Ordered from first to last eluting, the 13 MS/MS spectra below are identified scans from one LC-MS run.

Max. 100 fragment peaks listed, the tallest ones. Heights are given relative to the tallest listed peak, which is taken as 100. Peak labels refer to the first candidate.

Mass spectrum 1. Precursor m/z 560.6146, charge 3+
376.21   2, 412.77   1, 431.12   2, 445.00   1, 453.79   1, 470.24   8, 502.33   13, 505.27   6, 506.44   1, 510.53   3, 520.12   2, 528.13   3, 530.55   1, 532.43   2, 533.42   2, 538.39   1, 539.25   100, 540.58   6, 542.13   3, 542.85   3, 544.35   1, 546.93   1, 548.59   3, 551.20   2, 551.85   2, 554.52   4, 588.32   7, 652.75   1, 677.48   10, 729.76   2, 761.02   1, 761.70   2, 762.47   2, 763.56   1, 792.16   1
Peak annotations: b6^2 = 502.33, y4 = 677.48, b8^2 = 588.32, y2 = 505.27, y1 = 376.21, y2 M+1 = 506.44
Peptide call: [TMT6plex]-RPM[Oxidation]EEDGDEK[TMT6plex], high
Formula: C63[13C]8H116N16[15N]2O26S
Monoisotopic mass: 1678.8238 Da
Taxon: Sus scrofa

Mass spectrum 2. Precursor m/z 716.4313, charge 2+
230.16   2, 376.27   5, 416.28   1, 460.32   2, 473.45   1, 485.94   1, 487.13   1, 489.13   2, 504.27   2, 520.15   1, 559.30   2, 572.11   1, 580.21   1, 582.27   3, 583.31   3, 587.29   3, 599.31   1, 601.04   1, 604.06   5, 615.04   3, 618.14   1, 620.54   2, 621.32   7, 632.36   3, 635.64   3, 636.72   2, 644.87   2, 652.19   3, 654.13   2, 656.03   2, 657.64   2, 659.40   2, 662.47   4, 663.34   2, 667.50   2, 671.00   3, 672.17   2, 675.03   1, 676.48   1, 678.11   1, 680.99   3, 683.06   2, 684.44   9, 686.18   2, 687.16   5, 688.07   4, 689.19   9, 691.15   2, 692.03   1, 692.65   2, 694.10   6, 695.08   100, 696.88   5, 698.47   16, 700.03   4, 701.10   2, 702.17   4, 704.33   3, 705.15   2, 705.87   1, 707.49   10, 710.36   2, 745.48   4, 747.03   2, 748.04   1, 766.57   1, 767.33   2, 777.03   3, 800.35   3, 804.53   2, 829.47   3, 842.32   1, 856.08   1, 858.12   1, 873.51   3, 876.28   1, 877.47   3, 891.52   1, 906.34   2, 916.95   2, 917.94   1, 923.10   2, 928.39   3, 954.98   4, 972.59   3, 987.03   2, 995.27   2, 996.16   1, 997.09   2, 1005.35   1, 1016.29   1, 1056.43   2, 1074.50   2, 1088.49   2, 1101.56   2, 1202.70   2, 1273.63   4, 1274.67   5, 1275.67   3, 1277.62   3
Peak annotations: precursor-H2O^2 = 707.49, y1 = 376.27, y4 = 745.48, y5 = 873.51, b6 = 928.39, y3 = 632.36, y6 = 972.59, b5 = 800.35, y2 = 504.27, b7 = 1056.43, b3 = 559.30, b2 = 460.32
Peptide call: [TMT6plex]-TEVQLQQK[TMT6plex], fairly high
Formula: C57[13C]8H112N14[15N]2O19
Monoisotopic mass: 1430.8499 Da
Taxon: Sus scrofa

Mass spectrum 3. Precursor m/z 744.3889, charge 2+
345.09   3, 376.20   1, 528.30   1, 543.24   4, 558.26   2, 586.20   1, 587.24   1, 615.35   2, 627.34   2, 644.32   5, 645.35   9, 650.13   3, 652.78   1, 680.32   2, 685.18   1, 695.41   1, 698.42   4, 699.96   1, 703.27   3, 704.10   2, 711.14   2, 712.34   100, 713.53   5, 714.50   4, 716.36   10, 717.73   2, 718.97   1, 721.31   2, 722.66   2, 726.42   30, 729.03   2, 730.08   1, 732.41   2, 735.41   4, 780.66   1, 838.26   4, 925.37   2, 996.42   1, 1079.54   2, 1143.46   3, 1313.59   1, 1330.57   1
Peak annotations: y6 = 644.32, precursor-H2O^2 = 735.41, y8 = 838.26, b4 = 650.13, y6-NH3 = 627.34, b11 = 1313.59
Peptide call: [TMT6plex]-DM[Oxidation]ASPPGIEVAR, fairly high
Formula: C60[13C]4H107N16[15N]O21S
Monoisotopic mass: 1486.7653 Da

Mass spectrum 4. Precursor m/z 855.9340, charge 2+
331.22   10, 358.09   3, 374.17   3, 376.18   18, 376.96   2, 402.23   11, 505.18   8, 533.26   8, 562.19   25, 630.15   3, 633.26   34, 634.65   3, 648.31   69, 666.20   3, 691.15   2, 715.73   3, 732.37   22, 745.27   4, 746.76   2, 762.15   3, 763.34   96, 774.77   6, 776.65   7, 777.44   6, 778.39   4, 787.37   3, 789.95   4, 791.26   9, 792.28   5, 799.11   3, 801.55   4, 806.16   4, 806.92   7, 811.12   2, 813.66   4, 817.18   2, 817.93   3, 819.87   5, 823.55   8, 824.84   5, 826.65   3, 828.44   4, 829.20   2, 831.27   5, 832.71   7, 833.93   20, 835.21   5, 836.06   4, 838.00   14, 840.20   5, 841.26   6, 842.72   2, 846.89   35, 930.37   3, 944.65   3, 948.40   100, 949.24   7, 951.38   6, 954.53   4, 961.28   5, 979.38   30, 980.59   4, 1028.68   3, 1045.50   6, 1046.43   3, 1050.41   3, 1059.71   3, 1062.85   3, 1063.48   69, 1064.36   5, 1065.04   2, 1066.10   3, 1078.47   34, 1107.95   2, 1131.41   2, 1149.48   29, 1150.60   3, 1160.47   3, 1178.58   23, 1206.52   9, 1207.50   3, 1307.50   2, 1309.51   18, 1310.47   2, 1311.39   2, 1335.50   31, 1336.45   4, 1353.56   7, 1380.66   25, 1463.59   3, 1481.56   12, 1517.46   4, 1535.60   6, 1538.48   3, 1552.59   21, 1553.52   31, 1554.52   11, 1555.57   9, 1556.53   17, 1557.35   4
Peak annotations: y7 = 948.40, b5 = 763.34, y8 = 1063.48, b4 = 648.31, precursor-H2O^2 = 846.89, b8 = 1078.47, y4 = 633.26, b11 = 1335.50, b7 = 979.38, b9 = 1149.48, y11 = 1380.66, y3 = 562.19, y9 = 1178.58, y5 = 732.37, y1 = 376.18, y10 = 1309.51, b2 = 402.23, b1 = 331.22, b10 = 1206.52, y2 or a3 = 505.18, b3 = 533.26, y7 M+1 = 949.24, a7 = 951.38, y8-H2O = 1045.50, y8 M+1 = 1064.36, b7-H2O = 961.28, b5-H2O = 745.27, b11 M+1 = 1336.45, y9-H2O = 1160.47, b9 M+1 = 1150.60, a8 = 1050.41, y7-H2O = 930.37, a2 = 374.17, b10 M+1 = 1207.50, a11 = 1307.50, b9-H2O = 1131.41, y10 M+1 = 1310.47
Peptide call: [TMT6plex]-TAMDDSEVAGEK[TMT6plex], high
Formula: C65[13C]8H121N15[15N]2O27S
Monoisotopic mass: 1709.8548 Da

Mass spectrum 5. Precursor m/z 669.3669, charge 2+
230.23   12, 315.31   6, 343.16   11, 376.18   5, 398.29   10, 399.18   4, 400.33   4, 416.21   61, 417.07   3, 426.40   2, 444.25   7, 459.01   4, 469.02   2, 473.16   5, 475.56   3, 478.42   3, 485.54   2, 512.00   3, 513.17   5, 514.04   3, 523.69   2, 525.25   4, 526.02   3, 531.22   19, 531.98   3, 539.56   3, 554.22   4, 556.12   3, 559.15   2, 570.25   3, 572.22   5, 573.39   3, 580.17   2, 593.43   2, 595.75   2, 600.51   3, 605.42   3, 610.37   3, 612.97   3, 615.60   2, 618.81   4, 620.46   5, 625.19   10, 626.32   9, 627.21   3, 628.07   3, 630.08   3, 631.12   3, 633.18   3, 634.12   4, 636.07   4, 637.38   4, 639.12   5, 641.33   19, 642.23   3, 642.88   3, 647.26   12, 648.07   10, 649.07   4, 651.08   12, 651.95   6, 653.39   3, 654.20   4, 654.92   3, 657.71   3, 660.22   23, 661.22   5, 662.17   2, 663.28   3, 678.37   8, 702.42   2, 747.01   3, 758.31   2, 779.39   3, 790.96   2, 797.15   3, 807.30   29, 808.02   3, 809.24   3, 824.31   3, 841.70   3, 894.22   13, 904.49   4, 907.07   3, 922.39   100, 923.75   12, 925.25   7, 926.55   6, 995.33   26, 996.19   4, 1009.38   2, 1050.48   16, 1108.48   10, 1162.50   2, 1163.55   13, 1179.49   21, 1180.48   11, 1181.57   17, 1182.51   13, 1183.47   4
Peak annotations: b6 = 922.39, y3 or a2 = 416.21, y6 = 807.30, y8 = 995.33, y5 = 660.22, y4 or b3 = 531.22, b7 = 1050.48, y7 = 894.22, b8 = 1163.55, b1 = 343.16, b4 = 678.37, b2 = 444.25, y5 M+1 = 661.22, y8 M+1 = 996.19, a5 = 779.39
Peptide call: [TMT6plex]-LTSFEDQLR, high
Formula: C56[13C]4H97N14[15N]O19
Monoisotopic mass: 1336.7190 Da

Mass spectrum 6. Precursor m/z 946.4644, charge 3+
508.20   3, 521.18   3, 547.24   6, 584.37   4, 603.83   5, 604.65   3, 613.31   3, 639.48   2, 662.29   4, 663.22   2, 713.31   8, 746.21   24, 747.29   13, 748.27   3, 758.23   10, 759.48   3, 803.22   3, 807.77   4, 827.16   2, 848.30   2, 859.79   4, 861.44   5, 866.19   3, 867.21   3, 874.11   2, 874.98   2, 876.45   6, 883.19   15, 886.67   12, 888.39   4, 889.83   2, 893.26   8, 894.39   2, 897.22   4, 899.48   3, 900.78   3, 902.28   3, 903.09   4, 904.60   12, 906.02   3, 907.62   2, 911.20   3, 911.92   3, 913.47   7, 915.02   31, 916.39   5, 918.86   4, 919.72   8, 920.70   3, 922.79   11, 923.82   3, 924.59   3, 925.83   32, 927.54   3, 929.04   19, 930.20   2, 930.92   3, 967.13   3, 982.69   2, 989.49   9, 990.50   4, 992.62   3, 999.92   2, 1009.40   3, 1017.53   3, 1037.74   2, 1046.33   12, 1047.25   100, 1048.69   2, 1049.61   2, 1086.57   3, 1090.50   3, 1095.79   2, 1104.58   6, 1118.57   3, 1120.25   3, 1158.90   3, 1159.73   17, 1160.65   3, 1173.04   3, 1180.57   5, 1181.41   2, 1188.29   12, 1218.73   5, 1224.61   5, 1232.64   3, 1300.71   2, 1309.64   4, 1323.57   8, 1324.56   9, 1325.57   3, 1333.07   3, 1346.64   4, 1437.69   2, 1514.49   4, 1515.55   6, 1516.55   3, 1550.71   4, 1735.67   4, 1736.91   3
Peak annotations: y17^2 = 915.02, y7 = 746.21, y7 M+1 = 747.29, b17^2 = 1046.33, y14^2 = 758.23, y9 = 989.49, b10 = 1323.57, b6 = 893.26, b9 = 1224.61, y14 = 1514.49, y12 = 1346.64, y8 = 902.28, y10 = 1118.57, y5 = 521.18, b6 M+1 = 894.39
Peptide call: [TMT6plex]-SAYQTIDSEVPADLESRPQGPQGY, fairly high
Formula: C120[13C]4H190N31[15N]O44
Monoisotopic mass: 2836.3718 Da

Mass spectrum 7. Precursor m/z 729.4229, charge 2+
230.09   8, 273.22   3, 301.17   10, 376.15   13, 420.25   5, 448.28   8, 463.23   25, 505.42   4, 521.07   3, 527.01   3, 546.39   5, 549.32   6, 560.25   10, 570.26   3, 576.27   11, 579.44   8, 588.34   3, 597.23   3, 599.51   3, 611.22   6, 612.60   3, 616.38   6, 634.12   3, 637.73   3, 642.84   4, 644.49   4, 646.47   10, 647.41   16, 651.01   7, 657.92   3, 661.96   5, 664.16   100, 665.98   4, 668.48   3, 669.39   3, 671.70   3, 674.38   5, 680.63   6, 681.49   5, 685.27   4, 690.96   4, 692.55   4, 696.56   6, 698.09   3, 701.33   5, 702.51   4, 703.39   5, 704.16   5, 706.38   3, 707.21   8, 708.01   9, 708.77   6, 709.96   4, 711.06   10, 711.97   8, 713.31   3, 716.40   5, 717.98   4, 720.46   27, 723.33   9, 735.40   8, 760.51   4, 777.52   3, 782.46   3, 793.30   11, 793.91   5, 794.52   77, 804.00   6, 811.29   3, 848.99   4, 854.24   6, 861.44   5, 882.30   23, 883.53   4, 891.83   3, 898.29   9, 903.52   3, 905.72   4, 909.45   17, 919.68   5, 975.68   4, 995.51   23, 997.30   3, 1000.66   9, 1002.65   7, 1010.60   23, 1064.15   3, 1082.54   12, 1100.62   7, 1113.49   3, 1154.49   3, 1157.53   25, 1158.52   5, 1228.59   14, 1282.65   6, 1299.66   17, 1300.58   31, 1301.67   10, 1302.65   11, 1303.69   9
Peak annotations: b4 = 664.16, y5 = 794.52, precursor-H2O^2 = 720.46, y2 = 463.23, y8 = 1157.53, b6 = 882.30, b7 = 995.51, y7 = 1010.60, y6 = 909.45, y1 = 376.15, b8 = 1082.54, y3 = 576.27, b1 = 301.17, y4 = 723.33, y8^2 = 579.44, b2 = 448.28, b5 = 735.40, b3 = 549.32, y8 M+1 = 1158.52, a2 = 420.25, a1 = 273.22, y4-NH3 = 706.38
Peptide call: [TMT6plex]-AFTDAFISK[TMT6plex], high
Formula: C63[13C]8H110N12[15N]2O18
Monoisotopic mass: 1456.8332 Da

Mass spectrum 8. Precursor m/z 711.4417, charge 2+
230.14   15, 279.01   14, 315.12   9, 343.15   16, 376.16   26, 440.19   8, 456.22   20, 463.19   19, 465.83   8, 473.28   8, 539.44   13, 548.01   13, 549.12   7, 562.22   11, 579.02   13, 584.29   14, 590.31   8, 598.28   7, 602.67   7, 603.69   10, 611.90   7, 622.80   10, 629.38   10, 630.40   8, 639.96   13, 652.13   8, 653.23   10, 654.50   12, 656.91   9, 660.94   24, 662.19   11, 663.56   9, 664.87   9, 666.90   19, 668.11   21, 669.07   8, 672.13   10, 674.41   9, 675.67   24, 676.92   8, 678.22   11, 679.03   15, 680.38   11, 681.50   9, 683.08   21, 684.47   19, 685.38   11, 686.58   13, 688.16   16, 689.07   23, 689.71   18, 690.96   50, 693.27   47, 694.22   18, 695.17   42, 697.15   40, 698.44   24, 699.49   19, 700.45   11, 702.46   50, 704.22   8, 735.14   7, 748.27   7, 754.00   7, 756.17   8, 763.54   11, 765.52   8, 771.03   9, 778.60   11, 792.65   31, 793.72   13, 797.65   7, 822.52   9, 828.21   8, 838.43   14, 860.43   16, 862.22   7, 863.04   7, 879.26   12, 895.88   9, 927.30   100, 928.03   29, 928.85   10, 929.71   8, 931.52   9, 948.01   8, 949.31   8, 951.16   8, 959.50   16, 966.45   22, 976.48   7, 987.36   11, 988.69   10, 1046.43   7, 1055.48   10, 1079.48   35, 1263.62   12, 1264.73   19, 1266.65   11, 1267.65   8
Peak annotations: precursor-H2O^2 = 702.46, y7 = 1079.48, y1 = 376.16, y6 = 966.45, b2 = 456.22, y2 = 463.19, b1 = 343.15, b6 = 959.50, b5 = 860.43, y5 = 838.43, b3 = 584.29, y3 = 562.22, a1 = 315.12, b7 = 1046.43
Peptide call: [TMT6plex]-IIQEFVSK[TMT6plex], fairly high
Formula: C61[13C]8H114N12[15N]2O17
Monoisotopic mass: 1420.8695 Da

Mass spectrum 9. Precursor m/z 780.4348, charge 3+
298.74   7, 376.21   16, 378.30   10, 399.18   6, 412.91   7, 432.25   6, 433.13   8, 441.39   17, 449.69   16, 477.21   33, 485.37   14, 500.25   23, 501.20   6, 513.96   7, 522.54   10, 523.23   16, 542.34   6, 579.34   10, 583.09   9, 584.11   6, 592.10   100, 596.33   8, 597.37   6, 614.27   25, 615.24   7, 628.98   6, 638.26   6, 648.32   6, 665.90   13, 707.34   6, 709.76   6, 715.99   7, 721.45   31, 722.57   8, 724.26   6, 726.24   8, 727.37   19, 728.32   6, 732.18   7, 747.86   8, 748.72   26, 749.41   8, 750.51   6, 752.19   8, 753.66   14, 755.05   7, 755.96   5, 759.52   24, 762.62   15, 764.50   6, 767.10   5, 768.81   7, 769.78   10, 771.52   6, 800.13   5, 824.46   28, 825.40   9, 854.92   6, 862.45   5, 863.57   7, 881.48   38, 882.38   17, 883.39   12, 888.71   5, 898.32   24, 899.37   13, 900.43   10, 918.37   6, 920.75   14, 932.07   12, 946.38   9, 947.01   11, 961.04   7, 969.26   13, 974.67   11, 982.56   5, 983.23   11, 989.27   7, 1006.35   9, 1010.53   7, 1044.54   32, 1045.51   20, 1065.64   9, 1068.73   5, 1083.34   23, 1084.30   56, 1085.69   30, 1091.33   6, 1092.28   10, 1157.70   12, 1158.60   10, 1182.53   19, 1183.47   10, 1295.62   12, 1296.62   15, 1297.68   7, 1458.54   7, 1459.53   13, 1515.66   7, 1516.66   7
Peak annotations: b9^2 = 592.10, y6 = 881.48, y2 = 477.21, y7 = 1044.54, y11^2 = 721.45, y5 = 824.46, y3 = 614.27, b6 = 898.32, b3 = 500.25, b8 = 1083.34, y7 M+1 = 1045.51, y4 = 727.37, b9 = 1182.53, y6 M+1 = 882.38, y6^2 = 441.39, y1 = 376.21, b7^2 = 485.37, y14^2 = 920.75, b6 M+1 = 899.37, y8 = 1157.70, b15^2 = 932.07, b10 = 1295.62, y8 M+1 = 1158.60, y8^2 or b4-H2O = 579.34, b9 M+1 = 1183.47, y5 M+1 = 825.40, y16^2 = 1006.35, y3-H2O = 596.33, b12-H2O^2 = 749.41, b12 = 1515.66, y3 M+1 = 615.24, b11 = 1458.54, b12 M+1 = 1516.66, y9^2 = 628.98, b8^2 = 542.34, b3 M+1 = 501.20, y4 M+1 = 728.32, b10^2 = 648.32, b16^2 = 982.56
Peptide call: [TMT6plex]-VGNPWDANVLYGPLHTK[TMT6plex], high
Formula: C103[13C]8H169N25[15N]2O28
Monoisotopic mass: 2338.2839 Da

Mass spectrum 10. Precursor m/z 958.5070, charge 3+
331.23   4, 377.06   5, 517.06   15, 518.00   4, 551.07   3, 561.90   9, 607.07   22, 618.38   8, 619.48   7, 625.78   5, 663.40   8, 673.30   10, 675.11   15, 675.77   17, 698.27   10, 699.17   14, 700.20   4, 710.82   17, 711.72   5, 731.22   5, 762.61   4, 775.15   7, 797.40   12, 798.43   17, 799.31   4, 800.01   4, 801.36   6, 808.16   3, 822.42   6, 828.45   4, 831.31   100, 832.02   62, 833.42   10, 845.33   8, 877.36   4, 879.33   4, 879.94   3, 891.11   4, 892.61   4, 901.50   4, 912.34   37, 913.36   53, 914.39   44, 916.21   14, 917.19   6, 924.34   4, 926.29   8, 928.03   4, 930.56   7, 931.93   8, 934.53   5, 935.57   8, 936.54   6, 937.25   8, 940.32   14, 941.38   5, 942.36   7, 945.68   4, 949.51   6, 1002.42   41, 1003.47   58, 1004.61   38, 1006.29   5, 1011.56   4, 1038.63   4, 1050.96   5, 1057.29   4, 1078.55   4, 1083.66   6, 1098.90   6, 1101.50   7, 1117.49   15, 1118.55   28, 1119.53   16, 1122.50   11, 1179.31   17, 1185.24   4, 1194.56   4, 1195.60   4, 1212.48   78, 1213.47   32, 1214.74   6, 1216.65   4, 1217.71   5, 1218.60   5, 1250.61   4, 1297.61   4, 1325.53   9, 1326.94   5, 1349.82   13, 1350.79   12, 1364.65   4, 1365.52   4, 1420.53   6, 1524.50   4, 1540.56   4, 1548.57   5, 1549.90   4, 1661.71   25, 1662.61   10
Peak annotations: b13^2 = 831.31, y12 = 1212.48, b13 = 1661.71, y12^2 = 607.07, b20^2 = 1179.31, b11^2 = 710.82, y5 = 517.06, y9 = 916.21, b24^2 or b10 = 1349.82, b8 = 1122.50, y7 = 673.30, b13 M+1 = 1662.61, y13 = 1325.53, b8^2 = 561.90, y18^2 = 926.29, y13^2 = 663.40, b11 = 1420.53, y8 = 801.36, y21^2 = 1083.66, y9 M+1 = 917.19, b12 = 1548.57, b1 = 377.06, b9 = 1250.61, y15 = 1524.50, y5 M+1 = 518.00, y3 = 331.23, b14^2 = 879.94
Peptide call: [TMT6plex]-FAFINSNVQVAQLPAQDQGVGEGVR, high
Formula: C124[13C]4H202N35[15N]O39
Monoisotopic mass: 2872.5034 Da
Taxon: Sus scrofa

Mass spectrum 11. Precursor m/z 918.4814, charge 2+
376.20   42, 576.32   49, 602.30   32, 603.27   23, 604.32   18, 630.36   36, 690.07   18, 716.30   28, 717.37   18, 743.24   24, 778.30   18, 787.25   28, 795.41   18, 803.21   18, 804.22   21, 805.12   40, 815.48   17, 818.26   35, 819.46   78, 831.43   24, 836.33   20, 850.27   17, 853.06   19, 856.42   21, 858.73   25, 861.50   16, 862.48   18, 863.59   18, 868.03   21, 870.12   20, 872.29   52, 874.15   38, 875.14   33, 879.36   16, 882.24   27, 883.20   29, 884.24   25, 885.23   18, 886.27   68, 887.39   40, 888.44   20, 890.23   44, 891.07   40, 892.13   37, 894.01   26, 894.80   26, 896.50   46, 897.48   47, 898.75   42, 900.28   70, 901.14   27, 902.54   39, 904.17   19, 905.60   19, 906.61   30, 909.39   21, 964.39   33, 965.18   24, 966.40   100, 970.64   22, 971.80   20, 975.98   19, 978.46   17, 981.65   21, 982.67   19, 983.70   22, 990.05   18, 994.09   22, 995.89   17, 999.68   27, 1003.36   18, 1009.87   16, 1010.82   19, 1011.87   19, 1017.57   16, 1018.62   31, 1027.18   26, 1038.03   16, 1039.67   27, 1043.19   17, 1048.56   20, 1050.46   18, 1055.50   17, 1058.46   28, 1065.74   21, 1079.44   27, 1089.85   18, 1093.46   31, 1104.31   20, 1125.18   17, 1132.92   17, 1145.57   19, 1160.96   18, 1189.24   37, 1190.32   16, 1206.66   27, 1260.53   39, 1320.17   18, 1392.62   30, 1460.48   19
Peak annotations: b5 = 872.29, y3 = 576.32, y1 = 376.20, b8 = 1260.53, b3 = 630.36, y6 = 964.39, a3 = 602.30, y7 = 1093.46, y9 = 1392.62, b6 = 1058.46, y8 = 1206.66, b4 = 743.24, precursor-H2O^2 = 909.39, b7 = 1145.57, y5 = 778.30
Peptide call: [TMT6plex]-DVWLEWSDAEK[TMT6plex], fairly high
Formula: C79[13C]8H128N16[15N]2O25
Monoisotopic mass: 1834.9507 Da
Taxon: Sus scrofa

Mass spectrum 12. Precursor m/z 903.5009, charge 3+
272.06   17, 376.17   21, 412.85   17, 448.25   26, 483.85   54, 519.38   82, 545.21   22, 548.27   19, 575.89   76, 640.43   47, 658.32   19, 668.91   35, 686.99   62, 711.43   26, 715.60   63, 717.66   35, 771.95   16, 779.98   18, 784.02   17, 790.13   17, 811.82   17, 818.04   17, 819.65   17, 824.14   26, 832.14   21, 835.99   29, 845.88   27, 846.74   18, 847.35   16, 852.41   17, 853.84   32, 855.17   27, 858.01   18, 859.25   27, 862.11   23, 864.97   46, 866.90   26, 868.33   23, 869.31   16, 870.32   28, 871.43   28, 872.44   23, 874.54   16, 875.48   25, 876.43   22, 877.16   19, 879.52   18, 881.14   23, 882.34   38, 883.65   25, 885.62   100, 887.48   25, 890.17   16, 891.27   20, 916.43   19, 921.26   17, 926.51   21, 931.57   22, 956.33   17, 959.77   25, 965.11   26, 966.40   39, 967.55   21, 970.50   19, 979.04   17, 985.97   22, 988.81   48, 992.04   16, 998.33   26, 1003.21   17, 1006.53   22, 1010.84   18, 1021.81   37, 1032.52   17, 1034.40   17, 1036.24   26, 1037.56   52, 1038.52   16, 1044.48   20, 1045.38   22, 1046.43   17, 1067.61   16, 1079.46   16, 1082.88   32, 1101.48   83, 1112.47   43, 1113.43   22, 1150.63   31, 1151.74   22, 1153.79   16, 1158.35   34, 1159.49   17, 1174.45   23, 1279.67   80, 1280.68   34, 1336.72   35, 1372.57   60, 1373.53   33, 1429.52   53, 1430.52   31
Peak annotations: b11 = 1279.67, y12^2 = 715.60, y11^2 = 686.99, y11 = 1372.57, y12 = 1429.52, b9 = 1037.56, b11^2 = 640.43, y9 = 1112.47, b8 = 966.40, b13^2 = 717.66, b12 = 1336.72, b12^2 = 668.91, b11 M+1 = 1280.68, y11 M+1 = 1373.53, b19^2 = 1082.88, y12 M+1 = 1430.52, b10 = 1150.63, b5 = 711.43, y4 = 545.21, b10 M+1 = 1151.74, y9 M+1 = 1113.43, b8 M+1 = 967.55, y7 = 916.43, y5 = 658.32, y13^2 = 779.98, y2 = 272.06, b9 M+1 = 1038.52, b15^2 = 847.35
Peptide call: [TMT6plex]-LAPSLLAAALEGPYPVEEIC[Carbamidomethyl]LPR, high
Formula: C121[13C]4H203N28[15N]O35S
Monoisotopic mass: 2707.4822 Da

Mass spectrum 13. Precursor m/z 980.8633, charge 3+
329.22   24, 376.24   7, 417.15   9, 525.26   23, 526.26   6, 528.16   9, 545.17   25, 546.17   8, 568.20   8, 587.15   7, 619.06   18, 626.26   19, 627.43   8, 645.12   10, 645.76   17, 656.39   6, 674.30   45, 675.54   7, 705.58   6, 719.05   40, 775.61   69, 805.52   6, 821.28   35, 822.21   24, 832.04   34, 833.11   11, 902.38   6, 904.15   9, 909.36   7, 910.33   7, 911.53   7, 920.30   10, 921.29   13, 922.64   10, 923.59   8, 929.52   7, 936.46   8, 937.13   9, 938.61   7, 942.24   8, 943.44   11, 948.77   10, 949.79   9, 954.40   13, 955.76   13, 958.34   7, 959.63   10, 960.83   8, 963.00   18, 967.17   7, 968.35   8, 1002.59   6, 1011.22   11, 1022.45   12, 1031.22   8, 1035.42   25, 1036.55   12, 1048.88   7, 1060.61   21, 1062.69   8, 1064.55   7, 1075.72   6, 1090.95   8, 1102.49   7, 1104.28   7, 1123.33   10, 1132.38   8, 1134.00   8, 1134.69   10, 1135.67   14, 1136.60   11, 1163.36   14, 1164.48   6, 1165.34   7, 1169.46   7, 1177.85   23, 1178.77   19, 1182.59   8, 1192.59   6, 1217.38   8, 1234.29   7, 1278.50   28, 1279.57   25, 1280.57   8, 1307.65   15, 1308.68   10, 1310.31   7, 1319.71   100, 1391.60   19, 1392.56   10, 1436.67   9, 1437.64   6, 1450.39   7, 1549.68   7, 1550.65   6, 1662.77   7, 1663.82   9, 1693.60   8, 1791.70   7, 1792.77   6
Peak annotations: b22^2 = 1319.71, b13^2 = 775.61, y5 = 674.30, b12^2 = 719.05, y6 = 821.28, b14^2 = 832.04, y10 = 1278.50, y4 = 545.17, y10 M+1 = 1279.57, y8 = 1035.42, y6 M+1 = 822.21, b1 = 329.22, b3 = 525.26, b18^2 = 1060.61, b4 = 626.26, y11 = 1391.60, b11 = 1307.65, y9 = 1163.36, b9 = 1135.67, b8 = 1022.45, y8 M+1 = 1036.55, b17^2 = 1011.22, b9 M+1 = 1136.60, b11 M+1 = 1308.68, y11 M+1 = 1392.56, y7 = 920.30, y4-NH3 = 528.16, b12 = 1436.67, y3 = 417.15, b14 M+1 = 1663.82, y4 M+1 = 546.17, b19^2 = 1134.00, b4 M+1 = 627.43, b14 = 1662.77, b7 = 909.36, b13 = 1549.68, b22-H2O^2 = 1310.31, y9 M+1 = 1164.48, b13 M+1 = 1550.65, b12 M+1 = 1437.64, y7-H2O = 902.38, b3 M+1 = 526.26
Peptide call: [TMT6plex]-VPVTPGELLTAEIIDQDVFEQLER, high
Formula: C129[13C]4H215N30[15N]O43
Monoisotopic mass: 2939.5695 Da

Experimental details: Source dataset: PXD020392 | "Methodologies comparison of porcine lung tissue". The sample was obtained from Sus scrofa domesticus. The study compares lung proteomes of control pigs and pigs that breathed hydrogen sulfide, using this as a test case for MS2, SPS-MS3 and real-time-search MS3 acquisition of TMT-labelled peptides. All conditions are pooled in one TMT 11-plex, so each run holds a mix of control and H2S samples and differs only in acquisition method. Sample details: material: lung tissue; tmt mix: control and hydrogen sulfide inhalation lung samples; fraction: fraction 4. Proteolysis was carried out with trypsin. Instrument: Orbitrap Fusion Lumos (fragmentation by CID). The fragment scans are low resolution (about ±0.5 m/z).